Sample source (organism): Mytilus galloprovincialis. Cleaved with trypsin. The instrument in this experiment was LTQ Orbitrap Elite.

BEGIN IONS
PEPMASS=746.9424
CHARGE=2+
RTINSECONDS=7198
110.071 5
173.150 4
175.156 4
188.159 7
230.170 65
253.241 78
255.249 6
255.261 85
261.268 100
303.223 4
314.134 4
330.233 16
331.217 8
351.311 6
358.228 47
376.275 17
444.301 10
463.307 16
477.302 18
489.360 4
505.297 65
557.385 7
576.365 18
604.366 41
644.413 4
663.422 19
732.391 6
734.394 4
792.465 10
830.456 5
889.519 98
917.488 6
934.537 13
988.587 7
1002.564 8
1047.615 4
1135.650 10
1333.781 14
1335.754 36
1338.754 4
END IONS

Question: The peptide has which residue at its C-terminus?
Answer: Lysine, K.

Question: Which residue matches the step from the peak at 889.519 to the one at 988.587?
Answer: The spacing comes out at 99.068. That corresponds to valine (V), residue mass 99.068.

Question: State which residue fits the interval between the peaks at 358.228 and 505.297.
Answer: gap=147.069; residue=phenylalanine (F); residue mass=147.068

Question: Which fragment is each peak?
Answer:
230.170 whole tag
314.134 internal PES
330.233 a1+
358.228 b1+
376.275 y1+
463.307 y2+
477.302 a2+
505.297 b2+
576.365 a3+
604.366 b3+
663.422 y4+
792.465 y5+
830.456 b5+
889.519 y6+
917.488 b6+
988.587 y7+
1135.650 y8+

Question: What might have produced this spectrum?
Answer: (tmt)-QFVPESLSK(tmt) (0.99)
Looks chimeric with: (tmt)-TLLSQTELK(tmt) [z=2] - b2+ 444.301, y2+ 489.360, b3+ 557.385, b4+ 644.413, y6+ 934.537, b7+ 1002.564